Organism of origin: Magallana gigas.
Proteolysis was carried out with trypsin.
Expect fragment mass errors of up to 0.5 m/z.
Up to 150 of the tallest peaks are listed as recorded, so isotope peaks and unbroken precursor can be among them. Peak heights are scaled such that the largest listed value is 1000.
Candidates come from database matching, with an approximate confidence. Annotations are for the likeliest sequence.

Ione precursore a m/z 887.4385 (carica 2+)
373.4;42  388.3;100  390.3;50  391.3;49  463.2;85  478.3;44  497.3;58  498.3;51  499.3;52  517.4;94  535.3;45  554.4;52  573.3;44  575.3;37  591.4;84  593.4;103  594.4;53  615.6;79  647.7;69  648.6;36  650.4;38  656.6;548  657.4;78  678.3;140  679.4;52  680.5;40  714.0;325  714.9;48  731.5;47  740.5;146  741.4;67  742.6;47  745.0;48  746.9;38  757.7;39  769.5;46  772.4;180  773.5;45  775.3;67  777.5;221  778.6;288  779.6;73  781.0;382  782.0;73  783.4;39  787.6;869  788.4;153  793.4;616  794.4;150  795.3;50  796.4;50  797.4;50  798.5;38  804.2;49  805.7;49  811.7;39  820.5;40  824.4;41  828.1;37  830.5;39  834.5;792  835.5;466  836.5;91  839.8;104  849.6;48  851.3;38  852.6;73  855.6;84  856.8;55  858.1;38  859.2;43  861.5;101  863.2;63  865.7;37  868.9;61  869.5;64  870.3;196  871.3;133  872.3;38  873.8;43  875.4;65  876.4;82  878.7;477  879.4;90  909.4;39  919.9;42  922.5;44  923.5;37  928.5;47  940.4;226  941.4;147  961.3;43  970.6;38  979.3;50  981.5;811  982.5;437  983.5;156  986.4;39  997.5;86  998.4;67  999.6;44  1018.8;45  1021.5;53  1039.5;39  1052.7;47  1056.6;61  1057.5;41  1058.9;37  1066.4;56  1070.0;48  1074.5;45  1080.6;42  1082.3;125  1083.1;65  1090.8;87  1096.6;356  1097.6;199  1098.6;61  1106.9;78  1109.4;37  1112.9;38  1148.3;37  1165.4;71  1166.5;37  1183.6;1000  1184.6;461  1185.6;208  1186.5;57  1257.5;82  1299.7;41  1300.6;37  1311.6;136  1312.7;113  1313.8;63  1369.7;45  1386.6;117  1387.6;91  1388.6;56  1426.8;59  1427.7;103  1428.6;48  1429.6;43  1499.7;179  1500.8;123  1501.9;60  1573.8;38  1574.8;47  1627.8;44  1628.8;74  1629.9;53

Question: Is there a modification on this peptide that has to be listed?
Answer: No, none to report.

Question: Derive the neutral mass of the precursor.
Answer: Multiplying (m/z − 1.00728) by 2 gives a neutral mass of 1772.862 Da.

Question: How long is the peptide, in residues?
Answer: Residue count: 15.

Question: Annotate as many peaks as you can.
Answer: y3+ +IQK 388.3, y4+ +E 517.4, y6+ +PY 777.5, y7+ +G 834.5, y8+ +F 981.5, y9+ +D 1096.6, y10+ +S 1183.6, y11+ +K 1311.6, y11++ 656.6, y12++ +D 714.0, y13+ +F 1573.8, y13++ 787.6, b4+ 463.2, b5+ +K 591.4, b6+ +S 678.3, b7+ +D 793.4, b8+ +F 940.4, b9+ +G 997.5, b11+ +PY 1257.5, b12+ +E 1386.6, b13+ +I 1499.7, b14+ +Q 1627.8, y13-H2O++ 778.6, b5-H2O+ 573.3, b7-H2O+ 775.3, b8-H2O+ 922.5, b12-NH3+ 1369.7, a6+ 650.4, parent-H2O++ 878.7, parent-NH3++ 879.4, b6+ isotope 679.4, b7+ isotope 794.4, y7+ isotope 835.5, b8+ isotope 941.4, y8+ isotope 982.5, b9+ isotope 998.4, y9+ isotope 1097.6, y10+ isotope 1184.6, y11+ isotope 1312.7, b12+ isotope 1387.6, b13+ isotope 1500.8

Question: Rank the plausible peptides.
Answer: SIFDKSDFGPYEIQK (very high, 99%)

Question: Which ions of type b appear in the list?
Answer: b4, b5, b6, b7, b8, b9, b11, b12, b13 and b14.

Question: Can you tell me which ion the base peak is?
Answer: Ion: y10+. m/z: 1183.6. Corresponds to the last 10 residues (SDFGPYEIQK), charge 1+.

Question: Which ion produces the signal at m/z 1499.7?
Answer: At m/z 1499.7: b13+, corresponding to the first 13 residues (SIFDKSDFGPYEI), charge 1+.